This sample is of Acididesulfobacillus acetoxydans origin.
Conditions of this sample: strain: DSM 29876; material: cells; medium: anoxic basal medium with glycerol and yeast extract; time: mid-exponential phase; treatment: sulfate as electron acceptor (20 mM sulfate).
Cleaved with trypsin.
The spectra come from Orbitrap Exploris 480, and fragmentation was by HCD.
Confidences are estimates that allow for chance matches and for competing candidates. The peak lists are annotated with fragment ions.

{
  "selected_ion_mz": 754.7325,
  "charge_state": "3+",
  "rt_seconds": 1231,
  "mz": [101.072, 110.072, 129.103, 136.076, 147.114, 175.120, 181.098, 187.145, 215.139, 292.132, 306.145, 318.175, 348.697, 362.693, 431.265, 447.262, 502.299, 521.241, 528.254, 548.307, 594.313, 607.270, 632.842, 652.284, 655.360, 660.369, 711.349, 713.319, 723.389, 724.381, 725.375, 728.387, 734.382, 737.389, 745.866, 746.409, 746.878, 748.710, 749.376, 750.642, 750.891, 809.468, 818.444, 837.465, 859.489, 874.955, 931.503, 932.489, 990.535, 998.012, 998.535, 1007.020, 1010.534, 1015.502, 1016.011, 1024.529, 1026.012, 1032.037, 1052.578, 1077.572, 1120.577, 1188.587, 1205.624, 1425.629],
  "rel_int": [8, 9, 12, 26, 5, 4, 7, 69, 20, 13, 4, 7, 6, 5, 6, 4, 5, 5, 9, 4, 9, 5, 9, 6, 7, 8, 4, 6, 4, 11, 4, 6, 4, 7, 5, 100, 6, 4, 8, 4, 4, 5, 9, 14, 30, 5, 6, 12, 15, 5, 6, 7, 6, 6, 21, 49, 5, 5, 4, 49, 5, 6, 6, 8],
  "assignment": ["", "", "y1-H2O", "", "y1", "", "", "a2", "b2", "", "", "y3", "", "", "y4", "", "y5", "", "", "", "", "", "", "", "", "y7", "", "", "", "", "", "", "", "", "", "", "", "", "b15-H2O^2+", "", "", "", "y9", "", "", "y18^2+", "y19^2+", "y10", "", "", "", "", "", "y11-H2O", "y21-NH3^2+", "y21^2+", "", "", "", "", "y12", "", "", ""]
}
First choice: TIGELNRLTGSSTNASGTALGNK (confidence 0.99)
Calculated mass: 2261.1612 Da | Share of listed intensity explained: 35% | Species: Acididesulfobacillus acetoxydans | Neutral mass: 2261.176 Da